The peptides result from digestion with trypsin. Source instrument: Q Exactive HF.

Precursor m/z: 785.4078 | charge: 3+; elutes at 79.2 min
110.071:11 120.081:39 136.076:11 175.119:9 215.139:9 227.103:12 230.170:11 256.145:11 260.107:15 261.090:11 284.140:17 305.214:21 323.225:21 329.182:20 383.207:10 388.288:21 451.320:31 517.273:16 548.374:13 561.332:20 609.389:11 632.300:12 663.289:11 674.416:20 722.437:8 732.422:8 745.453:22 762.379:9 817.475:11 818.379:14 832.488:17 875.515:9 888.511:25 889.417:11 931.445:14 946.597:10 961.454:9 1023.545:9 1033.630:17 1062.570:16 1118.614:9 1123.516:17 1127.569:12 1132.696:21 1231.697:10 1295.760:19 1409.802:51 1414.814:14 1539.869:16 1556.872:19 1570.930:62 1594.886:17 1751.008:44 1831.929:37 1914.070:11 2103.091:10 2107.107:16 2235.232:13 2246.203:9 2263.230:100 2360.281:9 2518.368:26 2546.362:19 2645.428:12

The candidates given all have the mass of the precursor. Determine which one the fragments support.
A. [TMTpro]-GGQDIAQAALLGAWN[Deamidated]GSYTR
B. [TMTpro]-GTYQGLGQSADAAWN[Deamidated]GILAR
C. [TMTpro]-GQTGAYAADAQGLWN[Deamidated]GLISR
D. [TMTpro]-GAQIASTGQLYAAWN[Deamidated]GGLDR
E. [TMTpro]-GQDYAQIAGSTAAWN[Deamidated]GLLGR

Best fit: D

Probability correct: 99%
Fragment matches:
175.119	y1 +R
517.273	y5
632.300	y6 +N[Deamidated]
818.379	y7 +W
889.417	y8 +A
1123.516	y10 +YA
561.332	b3 +[TMTpro]-GAQ
674.416	b4 +I
745.453	b5 +A
832.488	b6 +S
1118.614	b9 +TGQ
1231.697	b10 +L
136.076	Y immonium
305.214	tag ion